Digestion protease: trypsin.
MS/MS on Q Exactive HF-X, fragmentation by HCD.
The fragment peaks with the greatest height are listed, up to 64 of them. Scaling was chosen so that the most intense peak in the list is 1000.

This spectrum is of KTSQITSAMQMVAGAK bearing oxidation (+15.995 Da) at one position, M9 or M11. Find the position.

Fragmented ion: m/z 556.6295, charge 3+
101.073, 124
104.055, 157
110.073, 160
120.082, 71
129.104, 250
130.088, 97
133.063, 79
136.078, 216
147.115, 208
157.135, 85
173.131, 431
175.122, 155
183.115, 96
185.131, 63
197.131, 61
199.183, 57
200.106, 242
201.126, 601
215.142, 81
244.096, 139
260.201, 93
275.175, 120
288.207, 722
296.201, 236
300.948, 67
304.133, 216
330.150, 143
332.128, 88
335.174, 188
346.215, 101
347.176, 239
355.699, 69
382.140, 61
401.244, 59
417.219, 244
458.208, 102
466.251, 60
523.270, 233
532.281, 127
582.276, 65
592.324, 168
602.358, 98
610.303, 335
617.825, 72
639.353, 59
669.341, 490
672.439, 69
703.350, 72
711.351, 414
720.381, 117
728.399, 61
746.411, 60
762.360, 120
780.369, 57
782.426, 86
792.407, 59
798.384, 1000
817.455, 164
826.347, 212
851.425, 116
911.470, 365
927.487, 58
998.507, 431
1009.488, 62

M11 is the modified position, so the peptide reads KTSQITSAMQM(ox)VAGAK. The modification must be on M11, not on M9, to fit y6 at 592.324 and y7 at 720.381.

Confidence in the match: high, 99%
Identified fragments: 201.126 y2-NH3, 711.351 y14-NH3 2+, 129.104 y1-H2O, 200.106 int(AGA), 147.115 y1, 592.324 y6, 817.455 b8, 104.055 imm M, 101.073 imm Q, 275.175 y3, 720.381 y7, 851.425 y8, 346.215 y4, 130.088 y1-NH3, 703.350 y7-NH3, 1009.488 y10, 728.399 b7-H2O, 746.411 b7